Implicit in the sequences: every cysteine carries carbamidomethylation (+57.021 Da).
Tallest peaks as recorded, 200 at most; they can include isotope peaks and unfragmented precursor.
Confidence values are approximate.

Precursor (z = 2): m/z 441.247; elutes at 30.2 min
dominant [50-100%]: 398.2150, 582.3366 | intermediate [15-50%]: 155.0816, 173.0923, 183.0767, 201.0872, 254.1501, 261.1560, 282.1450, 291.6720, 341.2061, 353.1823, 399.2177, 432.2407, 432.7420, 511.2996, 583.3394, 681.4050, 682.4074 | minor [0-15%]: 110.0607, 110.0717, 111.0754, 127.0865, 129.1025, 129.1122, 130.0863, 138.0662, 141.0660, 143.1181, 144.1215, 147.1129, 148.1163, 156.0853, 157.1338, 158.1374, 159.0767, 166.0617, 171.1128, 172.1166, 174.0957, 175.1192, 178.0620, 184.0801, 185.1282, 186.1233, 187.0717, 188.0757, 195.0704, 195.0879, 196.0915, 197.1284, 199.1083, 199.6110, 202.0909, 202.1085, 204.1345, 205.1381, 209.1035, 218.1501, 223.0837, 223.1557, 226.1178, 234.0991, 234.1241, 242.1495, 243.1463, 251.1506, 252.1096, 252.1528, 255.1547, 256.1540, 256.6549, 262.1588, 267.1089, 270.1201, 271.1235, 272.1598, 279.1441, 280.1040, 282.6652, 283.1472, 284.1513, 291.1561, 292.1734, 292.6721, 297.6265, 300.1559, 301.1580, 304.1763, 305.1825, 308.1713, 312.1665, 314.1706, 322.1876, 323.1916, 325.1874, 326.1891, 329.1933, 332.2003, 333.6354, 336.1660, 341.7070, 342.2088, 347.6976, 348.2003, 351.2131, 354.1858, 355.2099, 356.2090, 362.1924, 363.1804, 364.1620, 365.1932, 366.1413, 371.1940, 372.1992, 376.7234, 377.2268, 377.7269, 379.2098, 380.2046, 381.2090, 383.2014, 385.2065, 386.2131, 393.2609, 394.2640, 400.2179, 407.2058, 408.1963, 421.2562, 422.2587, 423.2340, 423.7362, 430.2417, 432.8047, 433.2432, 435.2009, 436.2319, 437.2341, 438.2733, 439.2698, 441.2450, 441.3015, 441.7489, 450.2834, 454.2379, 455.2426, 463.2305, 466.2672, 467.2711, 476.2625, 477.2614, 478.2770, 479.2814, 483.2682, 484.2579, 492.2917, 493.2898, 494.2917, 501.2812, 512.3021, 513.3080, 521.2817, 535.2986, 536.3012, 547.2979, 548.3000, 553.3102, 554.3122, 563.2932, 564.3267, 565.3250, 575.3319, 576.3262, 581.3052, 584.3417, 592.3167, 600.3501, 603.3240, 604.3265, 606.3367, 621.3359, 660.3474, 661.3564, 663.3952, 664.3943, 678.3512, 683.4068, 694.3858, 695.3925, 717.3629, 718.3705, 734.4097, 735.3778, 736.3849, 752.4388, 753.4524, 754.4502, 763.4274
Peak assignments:
- 147.1129: y1 +K
- 204.1345: y2 +G
- 261.1560: y3 +G
- 398.2150: y4 +H
- 199.6110: y4 2+
- 511.2996: y5 +I
- 256.1540: y5 2+
- 582.3366: y6 +A
- 291.6720: y6 2+
- 681.4050: y7 +V
- 341.2061: y7 2+
- 752.4388: y8 +A
- 376.7234: y8 2+
- 201.0872: b2 +EA
- 300.1559: b3 +V
- 371.1940: b4 +A
- 621.3359: b6 +IH
- 678.3512: b7 +G
- 735.3778: b8 +G
- 129.1025: y1-H2O
- 130.0863: y1-NH3
- 186.1233: y2-H2O
- 243.1463: y3-H2O
- 380.2046: y4-H2O
- 183.0767: b2-H2O
- 282.1450: b3-H2O
- 353.1823: b4-H2O
- 466.2672: b5-H2O
- 603.3240: b6-H2O
- 660.3474: b7-H2O
- 717.3629: b8-H2O
- 173.0923: a2
- 272.1598: a3
- 432.2407: p-H2O 2+
- 441.2450: p 2+
- 143.1181: AV-CO internal
- 157.1338: AI-CO internal
- 171.1128: AV internal
- 185.1282: AI internal
- 195.0879: HG internal
- 223.1557: IH-CO internal
- 242.1495: AVA internal
- 251.1506: IH internal
- 252.1096: HGG internal
- 308.1713: IHG internal
- 322.1876: AIH internal
- 365.1932: IHGG internal
- 379.2098: AIHG internal
- 421.2562: VAIH internal
- 110.0717: H immonium
- 111.0754: H immonium 13C
- 144.1215: AV-CO internal 13C
- 148.1163: y1 13C
- 158.1374: AI-CO internal 13C
- 172.1166: AV internal 13C
- 174.0957: a2 13C
- 184.0801: b2-H2O 13C
- 196.0915: HG internal 13C
- 202.0909: b2 13C
- 205.1381: y2 13C
- 252.1528: IH internal 13C
- 256.6549: y5 2+ 13C
- 262.1588: y3 13C
- 283.1472: b3-H2O 13C
- 284.1513: b3-H2O 13C2
- 292.1734: y6 2+ 13C
- 292.6721: y6 2+ 13C2
- 301.1580: b3 13C
- 323.1916: AIH internal 13C
- 341.7070: y7 2+ 13C
- 342.2088: y7 2+ 13C2
- 354.1858: b4-H2O 13C
- 372.1992: b4 13C
- 377.2268: y8 2+ 13C
- 377.7269: y8 2+ 13C2
- 381.2090: y4-H2O 13C
- 399.2177: y4 13C
- 400.2179: y4 13C2
- 422.2587: VAIH internal 13C
- 432.7420: p-H2O 2+ 13C
- 433.2432: p-H2O 2+ 13C2
- 441.7489: p 2+ 13C
- 467.2711: b5-H2O 13C
- 512.3021: y5 13C
- 513.3080: y5 13C2
- 583.3394: y6 13C
- 584.3417: y6 13C2
- 604.3265: b6-H2O 13C
- 661.3564: b7-H2O 13C
- 682.4074: y7 13C
- 683.4068: y7 13C2
- 718.3705: b8-H2O 13C
- 736.3849: b8 13C
Suggested sequence: EAVAIHGGK (secure)
Mods: none | Elemental formula: C38H64N12O12 | Monoisotopic mass: 880.4767 Da | Backbone bonds with an ion: 8 of 8 | Source protein: Probable ATP-dependent RNA helicase DDX41 (DDX41, Q9UJV9) | Protein positions: 458-466 | Neutral mass: 880.479 Da | Stretches of unproven order: none

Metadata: Material from Homo sapiens was analysed. Note that fragmentation was by HCD.